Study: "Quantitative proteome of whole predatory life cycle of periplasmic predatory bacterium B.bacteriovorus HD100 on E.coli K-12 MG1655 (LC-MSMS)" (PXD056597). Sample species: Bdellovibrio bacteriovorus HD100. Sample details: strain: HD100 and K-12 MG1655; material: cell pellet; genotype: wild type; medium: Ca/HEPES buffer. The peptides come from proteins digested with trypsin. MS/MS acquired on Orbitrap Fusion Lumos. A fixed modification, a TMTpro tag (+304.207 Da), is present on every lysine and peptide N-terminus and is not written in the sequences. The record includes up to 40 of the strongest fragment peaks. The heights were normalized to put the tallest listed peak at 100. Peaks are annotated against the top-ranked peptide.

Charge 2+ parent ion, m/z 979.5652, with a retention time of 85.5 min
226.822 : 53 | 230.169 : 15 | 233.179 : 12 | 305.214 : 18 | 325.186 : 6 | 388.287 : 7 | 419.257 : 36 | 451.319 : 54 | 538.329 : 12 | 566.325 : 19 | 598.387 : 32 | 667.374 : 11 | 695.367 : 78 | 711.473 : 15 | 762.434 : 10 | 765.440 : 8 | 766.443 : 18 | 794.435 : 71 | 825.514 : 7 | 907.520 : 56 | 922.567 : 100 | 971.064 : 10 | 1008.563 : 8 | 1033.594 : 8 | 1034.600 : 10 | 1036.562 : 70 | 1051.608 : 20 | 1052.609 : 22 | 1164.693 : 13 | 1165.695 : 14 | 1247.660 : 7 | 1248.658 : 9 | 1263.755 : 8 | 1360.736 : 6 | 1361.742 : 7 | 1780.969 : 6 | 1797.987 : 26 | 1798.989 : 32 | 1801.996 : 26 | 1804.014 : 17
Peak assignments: y1 +K at 451.319 | y2 +F at 598.387 | y3 +L at 711.473 | y4 +N at 825.514 | y5 +P at 922.567 | y6 +E at 1051.608 | y7 +I at 1164.693 | y8 +V at 1263.755 | b1 +N at 419.257 | b2 +F at 566.325 | b3 +E at 695.367 | b4 +V at 794.435 | b5 +I at 907.520 | b6 +E at 1036.562 | b8 +PN at 1247.660 | b9 +L at 1360.736 | y6-H2O at 1033.594 | a2 at 538.329 | a3 at 667.374 | a4 at 766.443 | a6 at 1008.563 | int. PNL at 325.186 | tag ion at 305.214 | y6-H2O 13C at 1034.600 | y6 13C at 1052.609 | y7 13C at 1165.695 | b8 13C at 1248.658 | b9 13C at 1361.742
Suggested sequence: NFEVIEPNLFK
Estimated probability: 0.99
Mods: only the fixed ones
Elemental formula: C80[13C]14H146N16[15N]4O24
Calculated monoisotopic mass: 1957.1170 Da
Backbone bonds with an ion: 10 of 10
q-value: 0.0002